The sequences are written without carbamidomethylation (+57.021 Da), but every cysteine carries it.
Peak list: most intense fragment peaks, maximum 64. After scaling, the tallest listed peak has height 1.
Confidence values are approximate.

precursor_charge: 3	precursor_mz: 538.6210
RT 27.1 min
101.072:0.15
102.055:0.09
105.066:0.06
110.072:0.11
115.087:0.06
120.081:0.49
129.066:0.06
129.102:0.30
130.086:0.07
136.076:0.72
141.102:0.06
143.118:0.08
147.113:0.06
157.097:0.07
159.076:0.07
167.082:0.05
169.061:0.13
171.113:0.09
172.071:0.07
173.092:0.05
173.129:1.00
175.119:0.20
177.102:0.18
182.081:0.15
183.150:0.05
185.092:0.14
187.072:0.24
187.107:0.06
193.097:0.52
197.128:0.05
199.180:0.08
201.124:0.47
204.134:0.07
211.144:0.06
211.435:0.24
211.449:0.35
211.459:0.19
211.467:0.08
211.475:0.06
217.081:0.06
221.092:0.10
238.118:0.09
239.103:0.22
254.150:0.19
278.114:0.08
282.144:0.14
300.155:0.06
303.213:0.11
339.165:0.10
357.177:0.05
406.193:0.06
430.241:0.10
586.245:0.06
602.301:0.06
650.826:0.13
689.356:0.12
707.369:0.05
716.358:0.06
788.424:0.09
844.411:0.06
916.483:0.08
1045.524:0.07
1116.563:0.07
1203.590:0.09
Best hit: TVLPSAEQVEQEKR
Assignment confidence: secure
Molecular formula: C68H116N20O25; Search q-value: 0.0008; Source protein: Thymosin beta (BOX15_Mlig016979g1, A0A267DFY6); Species: Macrostomum lignano; Precursor neutral mass: 1612.841 Da; Order taken from the database: T1-V2, E10-E12
Assigned peaks: 173.129 -> a2 | 201.124 -> b2 | 175.119 -> y1 | 101.072 -> Q immonium | 650.826 -> y11++ | 689.356 -> y5 | 303.213 -> y2 | 339.165 -> internal EQV-H2O | 102.055 -> E immonium | 788.424 -> y6 | 1203.590 -> y10 | 916.483 -> y7 | 1045.524 -> y8 | 1116.563 -> y9 | 602.301 -> y10++ | 707.369 -> y12++ | 357.177 -> internal EQV

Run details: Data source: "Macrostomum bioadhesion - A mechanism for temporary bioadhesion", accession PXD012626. Species of origin: Macrostomum lignano. The study identifies the proteins behind temporary adhesion in the flatworm Macrostomum lignano. Adhesive footprints from intact and tail-amputated worms, deglycosylated tail tissue, and lectin PNA pull-downs with blocked-lectin controls were analysed by LC-MS/MS after digestion with different proteases. The sample: strain: DV1. The digesting enzyme was trypsin. Mass spectrometer: Q Exactive. Fragmentation method: HCD.